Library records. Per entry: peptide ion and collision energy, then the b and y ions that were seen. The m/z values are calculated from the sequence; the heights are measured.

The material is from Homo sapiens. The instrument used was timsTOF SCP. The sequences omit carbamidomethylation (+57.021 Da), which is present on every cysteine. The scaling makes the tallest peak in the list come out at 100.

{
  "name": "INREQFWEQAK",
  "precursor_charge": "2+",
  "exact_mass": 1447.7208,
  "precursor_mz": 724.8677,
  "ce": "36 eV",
  "peaks": [
  {"mz": 346.208, "ab": 65, "label": "y3"},
  {"mz": 384.235, "ab": 7, "label": "b3"},
  {"mz": 475.251, "ab": 100, "label": "y4"},
  {"mz": 513.278, "ab": 39, "label": "b4"},
  {"mz": 641.337, "ab": 63, "label": "b5"},
  {"mz": 661.330, "ab": 47, "label": "y5"},
  {"mz": 788.405, "ab": 71, "label": "b6"},
  {"mz": 808.399, "ab": 14, "label": "y6"},
  {"mz": 936.457, "ab": 24, "label": "y7"},
  {"mz": 974.484, "ab": 40, "label": "b7"},
  {"mz": 1103.527, "ab": 49, "label": "b8"},
  {"mz": 1231.585, "ab": 18, "label": "b9"}
]
}

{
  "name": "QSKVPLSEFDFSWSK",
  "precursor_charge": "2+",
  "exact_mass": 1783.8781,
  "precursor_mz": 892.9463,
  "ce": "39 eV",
  "peaks": [
  {"mz": 443.261, "ab": 100, "label": "b4"},
  {"mz": 507.256, "ab": 30, "label": "y4"},
  {"mz": 654.325, "ab": 44, "label": "y5"},
  {"mz": 916.420, "ab": 42, "label": "y7"},
  {"mz": 1342.631, "ab": 39, "label": "y11"}
]
}

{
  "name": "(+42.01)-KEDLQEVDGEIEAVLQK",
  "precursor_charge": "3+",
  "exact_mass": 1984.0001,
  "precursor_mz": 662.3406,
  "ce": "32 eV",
  "peaks": [
  {"mz": 344.205, "ab": 97, "label": "y6++"},
  {"mz": 400.747, "ab": 86, "label": "y7++"},
  {"mz": 500.235, "ab": 70, "label": "b8++"},
  {"mz": 593.267, "ab": 100, "label": "b10++"},
  {"mz": 600.827, "ab": 95, "label": "y11++"},
  {"mz": 656.325, "ab": 15, "label": "b5"},
  {"mz": 687.404, "ab": 52, "label": "y6"},
  {"mz": 800.488, "ab": 44, "label": "y7"},
  {"mz": 843.433, "ab": 81, "label": "y15++"},
  {"mz": 884.436, "ab": 79, "label": "b7"},
  {"mz": 919.955, "ab": 83, "label": "b16++"},
  {"mz": 986.552, "ab": 59, "label": "y9"},
  {"mz": 1185.527, "ab": 50, "label": "b10"}
]
}

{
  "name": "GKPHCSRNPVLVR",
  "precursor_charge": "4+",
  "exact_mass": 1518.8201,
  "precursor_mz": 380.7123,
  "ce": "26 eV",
  "peaks": [
  {"mz": 274.187, "ab": 36, "label": "y2"},
  {"mz": 387.271, "ab": 69, "label": "y3"},
  {"mz": 412.203, "ab": 56, "label": "b7++"},
  {"mz": 469.225, "ab": 68, "label": "b8++"},
  {"mz": 470.788, "ab": 33, "label": "y8++"},
  {"mz": 486.340, "ab": 43, "label": "y4"},
  {"mz": 550.803, "ab": 83, "label": "y9++"},
  {"mz": 583.393, "ab": 22, "label": "y5"},
  {"mz": 619.333, "ab": 100, "label": "y10++"},
  {"mz": 667.859, "ab": 36, "label": "y11++"},
  {"mz": 697.436, "ab": 35, "label": "y6"},
  {"mz": 823.399, "ab": 19, "label": "b7"}
]
}

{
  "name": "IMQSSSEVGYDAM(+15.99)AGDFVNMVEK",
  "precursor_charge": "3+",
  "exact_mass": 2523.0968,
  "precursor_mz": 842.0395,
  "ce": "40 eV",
  "peaks": [
  {"mz": 245.132, "ab": 79, "label": "b2"},
  {"mz": 276.155, "ab": 90, "label": "y2"},
  {"mz": 373.190, "ab": 87, "label": "b3"},
  {"mz": 375.224, "ab": 88, "label": "y3"},
  {"mz": 460.222, "ab": 63, "label": "b4"},
  {"mz": 620.307, "ab": 72, "label": "y5"},
  {"mz": 628.786, "ab": 92, "label": "y11++"},
  {"mz": 634.286, "ab": 66, "label": "b6"},
  {"mz": 719.376, "ab": 100, "label": "y6"},
  {"mz": 763.329, "ab": 60, "label": "b7"},
  {"mz": 803.350, "ab": 90, "label": "y14++"},
  {"mz": 862.398, "ab": 54, "label": "b8"},
  {"mz": 866.444, "ab": 76, "label": "y7"},
  {"mz": 881.395, "ab": 63, "label": "y16++"},
  {"mz": 919.419, "ab": 49, "label": "b9"},
  {"mz": 981.471, "ab": 77, "label": "y8"},
  {"mz": 989.432, "ab": 90, "label": "y18++"},
  {"mz": 1038.492, "ab": 79, "label": "y9"},
  {"mz": 1109.530, "ab": 72, "label": "y10"}
]
}